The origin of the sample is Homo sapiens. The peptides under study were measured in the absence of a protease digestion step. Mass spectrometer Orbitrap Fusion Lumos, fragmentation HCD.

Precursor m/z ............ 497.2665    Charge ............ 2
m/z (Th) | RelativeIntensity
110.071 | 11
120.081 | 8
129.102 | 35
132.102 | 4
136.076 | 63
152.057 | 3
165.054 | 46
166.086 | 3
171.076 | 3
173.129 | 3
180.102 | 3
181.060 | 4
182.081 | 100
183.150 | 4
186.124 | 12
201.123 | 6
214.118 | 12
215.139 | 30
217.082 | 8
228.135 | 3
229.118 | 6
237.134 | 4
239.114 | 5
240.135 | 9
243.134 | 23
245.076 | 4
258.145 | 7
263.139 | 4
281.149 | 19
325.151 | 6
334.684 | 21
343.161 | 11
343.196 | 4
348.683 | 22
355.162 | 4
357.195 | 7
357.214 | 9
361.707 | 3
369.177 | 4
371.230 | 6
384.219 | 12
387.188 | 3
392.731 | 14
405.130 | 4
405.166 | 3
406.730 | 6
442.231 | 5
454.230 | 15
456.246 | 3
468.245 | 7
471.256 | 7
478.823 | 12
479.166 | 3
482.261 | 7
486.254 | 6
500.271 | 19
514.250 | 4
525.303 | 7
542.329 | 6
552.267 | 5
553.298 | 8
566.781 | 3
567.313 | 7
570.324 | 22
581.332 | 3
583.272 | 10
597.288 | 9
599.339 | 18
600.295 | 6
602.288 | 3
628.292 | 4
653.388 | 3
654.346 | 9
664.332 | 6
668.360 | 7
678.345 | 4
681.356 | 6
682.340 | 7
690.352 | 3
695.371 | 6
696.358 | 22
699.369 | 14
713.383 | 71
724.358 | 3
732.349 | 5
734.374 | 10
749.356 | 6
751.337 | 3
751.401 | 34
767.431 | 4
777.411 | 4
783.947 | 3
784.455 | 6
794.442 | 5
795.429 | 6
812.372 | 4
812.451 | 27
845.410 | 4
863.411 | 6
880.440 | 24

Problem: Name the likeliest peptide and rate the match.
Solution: IEKEVNVY
Estimated confidence: very strong
Also possible: none close

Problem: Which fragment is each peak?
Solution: 182.081 -> y1 | 713.383 -> b6 | 136.076 -> imm(Y) | 751.401 -> y6 | 215.139 -> a2 | 812.451 -> b7 | 880.440 -> y7 | 243.134 -> b2 | 696.358 -> b6-NH3 | 348.683 -> b6-NH3++ | 500.271 -> b4 | 281.149 -> y2 | 599.339 -> b5 | 186.124 -> int(VN-CO) | 214.118 -> int(VN) | 343.161 -> int(EVN) | 734.374 -> y6-NH3 | 357.214 -> int(KEV) | 240.135 -> int(EK-H2O) | 357.195 -> b6++ | 471.256 -> int(KEVN) | 258.145 -> int(EK) | 482.261 -> b4-H2O | 229.118 -> int(EV) | 201.123 -> int(EV-CO) | 486.254 -> int(EKEV) | 325.151 -> int(EVN-H2O) | 371.230 -> b3 | 695.371 -> b6-H2O | 795.429 -> b7-NH3 | 784.455 -> a7 | 406.730 -> b7++ | 863.411 -> y7-NH3 | 442.231 -> int(EVNV) | 794.442 -> b7-H2O | 369.177 -> int(EKE-H2O) | 263.139 -> y2-H2O | 581.332 -> b5-H2O | 387.188 -> int(EKE)

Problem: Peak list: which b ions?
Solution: b2, b3, b4, b5, b6 and b7.

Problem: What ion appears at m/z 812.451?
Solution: m/z 812.451 is assigned as b7, that is, the first 7 residues (IEKEVNV), charge 1+.

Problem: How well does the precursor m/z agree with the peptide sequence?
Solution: m/z calculated: 497.2662. Resulting error: +0.6 ppm.